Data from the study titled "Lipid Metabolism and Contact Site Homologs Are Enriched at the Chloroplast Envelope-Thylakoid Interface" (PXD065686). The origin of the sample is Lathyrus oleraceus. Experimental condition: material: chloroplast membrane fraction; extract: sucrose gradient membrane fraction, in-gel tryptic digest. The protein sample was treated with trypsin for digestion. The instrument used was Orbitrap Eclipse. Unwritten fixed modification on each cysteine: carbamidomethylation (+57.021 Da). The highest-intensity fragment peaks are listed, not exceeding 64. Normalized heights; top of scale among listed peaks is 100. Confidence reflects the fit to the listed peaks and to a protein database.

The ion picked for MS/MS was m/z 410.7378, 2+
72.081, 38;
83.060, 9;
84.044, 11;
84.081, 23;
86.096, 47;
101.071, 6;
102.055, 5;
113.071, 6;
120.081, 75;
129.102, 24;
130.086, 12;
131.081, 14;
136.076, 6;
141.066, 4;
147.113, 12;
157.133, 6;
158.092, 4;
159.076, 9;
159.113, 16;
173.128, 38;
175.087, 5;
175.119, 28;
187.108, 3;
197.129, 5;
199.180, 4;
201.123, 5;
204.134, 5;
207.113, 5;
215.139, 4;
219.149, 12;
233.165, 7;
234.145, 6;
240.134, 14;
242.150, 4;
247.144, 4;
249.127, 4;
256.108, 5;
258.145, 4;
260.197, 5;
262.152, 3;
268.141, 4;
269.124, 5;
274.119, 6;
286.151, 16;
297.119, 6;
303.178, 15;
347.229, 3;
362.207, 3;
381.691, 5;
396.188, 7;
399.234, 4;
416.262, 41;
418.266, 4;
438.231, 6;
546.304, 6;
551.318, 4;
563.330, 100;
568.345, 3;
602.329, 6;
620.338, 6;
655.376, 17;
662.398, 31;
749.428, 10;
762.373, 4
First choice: ASVFIQR, almost certain
PTMs: none
Molecular formula: C37H61N11O10
Calculated monoisotopic mass: 819.4603 Da
Precursor mass error: +0.9 ppm
Protein: 3'(2'),5'-bisphosphate nucleotidase (KIW84_015542, A0A9D5BRF8)
Neutral mass: 819.461 Da
Explained peaks:
72.081, 38 [imm. V];
83.060, 9 [n/a];
84.044, 11 [imm. Q-NH3];
84.081, 23 [n/a];
86.096, 47 [imm. L/I];
101.071, 6 [imm. Q];
102.055, 5 [n/a];
113.071, 6 [n/a];
120.081, 75 [imm. F];
129.102, 24 [n/a];
130.086, 12 [n/a];
131.081, 14 [a2];
136.076, 6 [n/a];
141.066, 4 [b2-H2O];
147.113, 12 [n/a];
157.133, 6 [n/a];
158.092, 4 [y1-NH3];
159.076, 9 [b2];
159.113, 16 [int SV-CO];
173.128, 38 [n/a];
175.087, 5 [n/a];
175.119, 28 [y1];
187.108, 3 [int SV];
197.129, 5 [n/a];
199.180, 4 [n/a];
201.123, 5 [n/a];
204.134, 5 [n/a];
207.113, 5 [n/a];
215.139, 4 [n/a];
219.149, 12 [int VF-CO];
233.165, 7 [n/a];
234.145, 6 [n/a];
240.134, 14 [b3-H2O];
242.150, 4 [int IQ];
247.144, 4 [int VF];
249.127, 4 [n/a];
256.108, 5 [n/a];
258.145, 4 [b3];
260.197, 5 [n/a];
262.152, 3 [n/a];
268.141, 4 [n/a];
269.124, 5 [n/a];
274.119, 6 [n/a];
286.151, 16 [y2-NH3];
297.119, 6 [n/a];
303.178, 15 [y2];
347.229, 3 [n/a];
362.207, 3 [n/a];
381.691, 5 [n/a];
396.188, 7 [n/a];
399.234, 4 [y3-NH3];
416.262, 41 [y3];
418.266, 4 [n/a];
438.231, 6 [n/a];
546.304, 6 [y4-NH3];
551.318, 4 [n/a];
563.330, 100 [y4];
568.345, 3 [n/a];
602.329, 6 [n/a];
620.338, 6 [n/a];
655.376, 17 [n/a];
662.398, 31 [y5];
749.428, 10 [y6];
762.373, 4 [n/a]